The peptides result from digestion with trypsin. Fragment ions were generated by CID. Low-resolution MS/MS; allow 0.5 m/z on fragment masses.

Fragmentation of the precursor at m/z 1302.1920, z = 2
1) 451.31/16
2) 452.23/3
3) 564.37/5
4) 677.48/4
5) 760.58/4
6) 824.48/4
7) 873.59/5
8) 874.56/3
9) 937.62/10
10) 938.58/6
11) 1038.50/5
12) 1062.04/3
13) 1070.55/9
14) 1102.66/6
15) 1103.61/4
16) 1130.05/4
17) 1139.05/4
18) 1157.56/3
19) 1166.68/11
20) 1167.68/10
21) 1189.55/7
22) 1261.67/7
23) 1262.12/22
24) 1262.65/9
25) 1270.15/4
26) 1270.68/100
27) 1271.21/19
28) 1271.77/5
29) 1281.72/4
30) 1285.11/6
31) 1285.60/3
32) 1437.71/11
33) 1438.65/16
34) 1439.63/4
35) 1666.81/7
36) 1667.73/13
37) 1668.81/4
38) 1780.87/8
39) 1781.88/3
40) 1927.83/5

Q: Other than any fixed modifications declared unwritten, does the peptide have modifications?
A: Yes, as follows: oxidation on M17 and a TMTpro tag on K20.

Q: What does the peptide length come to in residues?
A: Number of residues: 20.

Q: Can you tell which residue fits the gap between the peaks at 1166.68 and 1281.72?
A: The gap amounts to 115.04; the matching residue is aspartate (D) at residue mass 115.03.

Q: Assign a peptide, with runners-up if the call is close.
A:
  IITHPNFNGNTLDNDIM[+15.9949]LIK[+304.2071], 99%

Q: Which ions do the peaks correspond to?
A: 451.31 y1, 452.23 y1 M+1, 564.37 y2, 677.48 y3, 824.48 y4, 937.62 y5, 938.58 y5 M+1, 1070.55 y16^2+, 1139.05 y17^2+, 1166.68 y7, 1167.68 y7 M+1, 1281.72 y8, 1437.71 b13, 1780.87 y13, 1781.88 y13 M+1

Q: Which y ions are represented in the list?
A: y1, y2, y3, y4, y5, y7, y8, y13, y16 and y17.

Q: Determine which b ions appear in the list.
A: b13.

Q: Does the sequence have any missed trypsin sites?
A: No missed sites.